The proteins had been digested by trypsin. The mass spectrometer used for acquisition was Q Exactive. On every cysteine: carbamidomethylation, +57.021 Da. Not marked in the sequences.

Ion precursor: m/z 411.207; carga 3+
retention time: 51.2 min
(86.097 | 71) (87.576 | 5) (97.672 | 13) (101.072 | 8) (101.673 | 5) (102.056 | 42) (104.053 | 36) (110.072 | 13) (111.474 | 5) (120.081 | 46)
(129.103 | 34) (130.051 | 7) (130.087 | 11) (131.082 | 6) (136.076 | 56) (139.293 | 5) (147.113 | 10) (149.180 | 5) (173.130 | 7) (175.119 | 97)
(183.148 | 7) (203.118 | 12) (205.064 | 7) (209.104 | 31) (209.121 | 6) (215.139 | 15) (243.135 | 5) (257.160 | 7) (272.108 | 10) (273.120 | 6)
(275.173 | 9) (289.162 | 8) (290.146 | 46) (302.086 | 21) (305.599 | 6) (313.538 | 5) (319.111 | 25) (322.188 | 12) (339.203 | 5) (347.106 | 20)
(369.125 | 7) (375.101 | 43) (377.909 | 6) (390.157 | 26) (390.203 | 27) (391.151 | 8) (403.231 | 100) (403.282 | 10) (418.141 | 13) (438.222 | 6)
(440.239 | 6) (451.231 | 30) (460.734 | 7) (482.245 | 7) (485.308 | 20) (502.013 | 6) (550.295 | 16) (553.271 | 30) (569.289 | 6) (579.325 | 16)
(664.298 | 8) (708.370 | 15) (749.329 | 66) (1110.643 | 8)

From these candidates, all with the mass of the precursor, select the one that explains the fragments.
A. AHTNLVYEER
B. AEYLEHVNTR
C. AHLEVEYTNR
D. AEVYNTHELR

C. b and y ions with a match: 2 for A, 2 for B, 7 for C and 1 for D.

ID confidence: 99%
Identified fragments:
y1	175.12
y2	289.16
y4	553.27
b2	209.10
b3	322.19
b4	451.23
b5	550.30
imm(L/I)	86.10
imm(E)	102.06
imm(H)	110.07
imm(Y)	136.08